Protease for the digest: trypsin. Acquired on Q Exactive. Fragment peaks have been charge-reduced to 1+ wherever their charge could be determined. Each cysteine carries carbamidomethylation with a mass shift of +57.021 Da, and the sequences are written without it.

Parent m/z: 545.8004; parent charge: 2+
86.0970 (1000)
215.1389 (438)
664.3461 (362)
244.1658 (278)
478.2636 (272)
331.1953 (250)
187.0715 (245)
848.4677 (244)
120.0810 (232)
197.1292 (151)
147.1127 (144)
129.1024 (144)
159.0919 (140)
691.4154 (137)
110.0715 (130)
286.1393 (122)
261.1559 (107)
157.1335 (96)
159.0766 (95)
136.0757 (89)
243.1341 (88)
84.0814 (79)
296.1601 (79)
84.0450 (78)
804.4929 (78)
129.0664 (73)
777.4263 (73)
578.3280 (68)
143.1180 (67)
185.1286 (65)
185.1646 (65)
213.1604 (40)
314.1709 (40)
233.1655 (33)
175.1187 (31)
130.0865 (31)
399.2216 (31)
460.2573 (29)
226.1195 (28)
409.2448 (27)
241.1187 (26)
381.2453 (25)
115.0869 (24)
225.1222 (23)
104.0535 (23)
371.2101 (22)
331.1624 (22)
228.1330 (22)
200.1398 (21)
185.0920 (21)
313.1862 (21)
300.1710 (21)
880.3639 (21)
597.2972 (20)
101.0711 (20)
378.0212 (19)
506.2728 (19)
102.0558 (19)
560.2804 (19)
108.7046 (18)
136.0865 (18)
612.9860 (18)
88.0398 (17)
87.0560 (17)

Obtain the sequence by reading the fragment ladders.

For precursor m/z 545.8004 and charge 2+: neutral mass 1089.586 Da.

y ladder from the C-terminus, baseline water + proton = 19.018:
y1 147.1127: +128.0949 = K
y2 244.1658: +97.0531 = P
y3 331.1953: +87.0295 = S
y4 478.2636: +147.0683 = F
y5 664.3461: +186.0825 = W
y6 777.4263: +113.0802 = L/I
y7 848.4677: +71.0414 = A
Subtract the last y ion from the whole peptide (MH+): 242.13 = possibly E + L/I, or K + N

b series, reading in from the N-terminus, initial value a proton (1.007):
b2 243.1341: +242.1268 = possibly E + L/I, or K + N
b3 314.1709: +71.0368 = A

Putting the steps together: [242.1268 Da]ALWFSPK. This is not a full sequence. L = Leu or Ile.

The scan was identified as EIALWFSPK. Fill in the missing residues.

- EI: calculated 242.127, observed 242.1268
Total: 1089.586 Da calculated, 1089.586 Da from the precursor.

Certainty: confident, 99%
Annotated peaks:
84.0450	Imm-E-H2O
84.0814	Imm-K-NH3
86.0970	Imm-L/I
102.0558	a1
120.0810	Imm-F
129.1024	y1-H2O
130.0865	y1-NH3
147.1127	y1
157.1335	int(IA-CO)
159.0919	Imm-W
185.0920	int(SP)
185.1286	int(IA)
215.1389	a2
225.1222	b2-H2O
243.1341	b2
244.1658	y2
296.1601	b3-H2O
300.1710	int(LW)
313.1862	y3-H2O
314.1709	b3
331.1953	y3
371.2101	int(ALW)
409.2448	b4-H2O
460.2573	y4-H2O
478.2636	y4
664.3461	y5
777.4263	y6
848.4677	y7